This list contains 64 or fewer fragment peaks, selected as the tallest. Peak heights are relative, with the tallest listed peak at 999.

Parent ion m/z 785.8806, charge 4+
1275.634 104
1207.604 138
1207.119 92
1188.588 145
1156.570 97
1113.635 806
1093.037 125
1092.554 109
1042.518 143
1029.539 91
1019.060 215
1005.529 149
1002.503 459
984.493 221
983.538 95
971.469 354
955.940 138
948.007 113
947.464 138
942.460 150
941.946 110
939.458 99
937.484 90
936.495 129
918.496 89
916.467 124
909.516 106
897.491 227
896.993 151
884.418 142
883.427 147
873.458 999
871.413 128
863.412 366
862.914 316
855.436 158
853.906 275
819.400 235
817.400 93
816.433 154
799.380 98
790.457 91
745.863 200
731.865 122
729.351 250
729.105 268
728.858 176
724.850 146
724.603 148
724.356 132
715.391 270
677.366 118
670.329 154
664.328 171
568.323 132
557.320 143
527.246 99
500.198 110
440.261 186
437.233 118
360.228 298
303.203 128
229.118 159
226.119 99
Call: LDPGSEETQTLVREYFSWEGTFQHVGK
ID confidence: 99%
Modified residues: none
Elemental formula: C141H206N36O46
Intensity explained: 40%
Bond coverage: 13 of 26
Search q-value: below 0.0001
From protein: Elongation factor 1-gamma (Eef1g, Q9D8N0)
Location: 402-428
Species: Mus musculus
Neutral mass: 3139.493 Da
Order not shown by the fragments: L1-D2, P3-E7, T10-F16, V25-K27
Assignments: 229.118 b2, 303.203 y3, 437.233 y8++, 440.261 y4, 500.198 internal PGSEE, 568.323 y5, 715.391 y6, 728.858 y25++++, 729.105 y25++++ iso1, 729.351 y25++++ iso2, 816.433 y7, 855.436 y8-H2O, 873.458 y8, 971.469 y25+++, 984.493 y9-H2O, 1002.503 y9, 1092.554 y18++, 1156.570 y19++, 1188.588 y10, 1207.119 y20++, 1275.634 y11

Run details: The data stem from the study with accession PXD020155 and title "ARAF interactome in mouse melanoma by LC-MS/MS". Source organism: Mus musculus. The sample: strain: NRAS-mutated mouse melanoma cells; material: cultured melanoma cells; medium: HAM F-12 with 10% fetal bovine serum; extract: anti-ARAF immunoprecipitation, on-bead tryptic digest. Proteins were subjected to digestion with trypsin. Fragmentation: HCD; instrument: Q Exactive HF-X.